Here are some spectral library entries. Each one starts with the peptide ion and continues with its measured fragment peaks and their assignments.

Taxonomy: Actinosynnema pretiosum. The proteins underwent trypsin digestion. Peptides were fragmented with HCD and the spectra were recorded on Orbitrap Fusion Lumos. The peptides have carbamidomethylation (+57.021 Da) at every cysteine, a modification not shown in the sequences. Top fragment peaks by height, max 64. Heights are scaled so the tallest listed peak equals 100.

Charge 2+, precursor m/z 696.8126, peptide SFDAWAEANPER
126.128 (100.00%)
207.112 (49.39%) "a2"
284.160 (46.44%)
372.268 (42.63%)
991.515 (37.67%)
786.374 (36.65%) "y7"
226.163 (36.30%)
350.134 (30.59%) "b3"
473.315 (29.76%)
171.076 (25.32%)
990.517 (24.85%)
384.187 (24.01%) "y3-NH3"
189.087 (21.45%)
972.455 (19.10%) "y8"
175.119 (18.40%) "y1"
586.295 (17.55%) "y5"
235.107 (16.72%) "b2"
621.386 (16.05%)
715.337 (14.27%) "y6"
185.165 (13.82%)
159.091 (13.48%) "Imm-W"
620.381 (11.69%)
722.434 (11.36%)
401.215 (11.27%) "y3"
120.081 (10.34%) "Imm-F"
1158.516 (10.04%) "y10"
161.092 (9.97%)
1090.584 (9.63%)
498.230 (9.62%) "y4-NH3"
1043.492 (8.31%) "y9"
558.346 (8.06%)
227.102 (7.70%)
263.101 (6.87%)
989.504 (6.74%)
187.143 (6.45%)
116.070 (6.12%)
302.171 (5.29%)
721.429 (5.25%)
515.254 (5.11%) "y4"
258.122 (4.82%)
228.098 (4.68%)
201.087 (4.67%)
215.138 (4.36%)
143.081 (4.14%)
162.092 (4.14%)
1238.653 (4.12%)
172.152 (4.09%)
973.503 (3.93%)
934.491 (3.89%)
1089.559 (3.85%)
159.076 (3.84%)
213.159 (3.77%)
158.093 (3.75%) "y1-NH3"
370.136 (3.64%)
373.150 (3.46%) "internal DAW"
743.418 (3.40%)
184.152 (3.34%)
186.087 (3.34%)
630.386 (3.34%)
491.195 (3.30%)
368.155 (3.22%)
396.268 (3.21%)
185.091 (3.20%)
283.183 (3.20%)
Estimated confidence: 0.99

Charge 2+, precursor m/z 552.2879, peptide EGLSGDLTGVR
127.131 (100.00%)
804.420 (69.92%) "y8"
545.340 (47.53%) "y5"
126.127 (47.44%)
717.386 (42.02%) "y7"
226.163 (30.74%)
175.119 (26.05%) "y1"
110.071 (23.03%)
432.255 (21.86%) "y4"
187.071 (19.92%) "b2"
473.315 (19.14%)
372.268 (18.43%)
660.364 (17.44%) "y6"
949.487 (14.05%)
527.326 (13.35%) "y5-H2O"
244.173 (13.32%)
331.208 (11.77%) "y3"
260.086 (11.68%) "internal SGD"
414.244 (11.66%) "y4-H2O"
169.060 (11.41%) "b2-H2O"
254.149 (9.85%)
415.233 (8.21%) "y4-NH3"
284.159 (7.34%)
201.123 (7.14%) "internal LS"
786.409 (7.14%) "y8-H2O"
314.182 (7.03%) "y3-NH3"
369.176 (6.98%) "b4-H2O"
681.399 (6.47%)
158.091 (5.99%) "y1-NH3"
683.418 (5.96%)
253.092 (5.81%)
159.075 (5.60%) "a2"
136.075 (5.53%)
282.144 (5.24%) "b3-H2O"
836.466 (5.21%)
474.310 (5.16%)
948.493 (5.03%)
715.380 (4.97%)
189.086 (4.96%)
102.054 (4.94%) "a1"
396.234 (4.88%)
620.381 (4.84%)
242.156 (4.73%)
195.087 (4.72%)
173.127 (4.71%) "internal LS-CO"
215.138 (4.64%) "internal LT"
489.257 (4.52%)
116.070 (4.44%)
721.432 (4.41%)
974.505 (4.28%)
304.160 (4.28%)
171.075 (4.26%)
917.497 (4.24%) "y9"
159.091 (4.16%)
120.080 (4.10%)
183.112 (4.09%) "internal LS-H2O"
395.735 (4.05%)
473.795 (3.96%)
141.065 (3.91%)
145.060 (3.88%) "internal SG"
143.117 (3.82%)
790.459 (3.69%)
257.160 (3.67%) "y2-NH3"
599.333 (3.64%)
Estimated confidence: 0.99

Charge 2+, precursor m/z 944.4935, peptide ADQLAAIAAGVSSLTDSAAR
127.131 (100.00%)
638.858 (66.99%)
126.127 (61.23%)
226.163 (41.65%)
404.225 (39.77%) "y4"
767.408 (36.99%)
703.375 (34.89%)
159.091 (33.30%)
711.885 (32.96%)
1205.597 (31.91%) "y13"
1318.692 (28.88%) "y14"
1063.534 (23.50%) "y11"
1134.568 (23.43%) "y12"
753.410 (22.90%)
372.269 (21.02%)
244.092 (19.86%)
175.119 (19.12%) "y1"
136.075 (18.75%)
315.132 (17.32%) "b3"
244.173 (17.11%)
1276.718 (16.36%)
130.065 (16.03%)
524.804 (15.83%)
750.433 (15.39%)
129.102 (15.15%)
1389.719 (12.68%) "y15"
101.071 (12.20%) "Imm-Q"
570.294 (11.53%) "b6"
907.445 (10.78%) "y9"
230.114 (10.22%) "internal SAA"
566.263 (9.94%)
245.076 (9.81%)
197.128 (9.77%)
977.555 (9.72%)
733.397 (9.41%) "y7"
1405.779 (9.27%)
185.129 (9.23%)
127.121 (8.93%)
110.071 (8.70%)
159.078 (8.65%) "a2"
1379.677 (8.59%)
258.107 (8.52%)
428.216 (8.48%) "b4"
311.171 (8.40%)
471.173 (8.24%)
581.347 (8.24%)
211.143 (8.19%)
475.292 (7.99%)
386.167 (7.85%)
1533.842 (7.76%)
228.134 (7.68%) "internal AGV"
187.071 (7.37%) "b2"
689.378 (7.04%)
1047.641 (6.84%)
174.718 (6.83%)
120.081 (6.37%)
164.861 (5.59%)
132.079 (5.47%)
139.087 (5.43%)
195.742 (5.41%)
102.132 (4.27%)
Estimated confidence: 0.99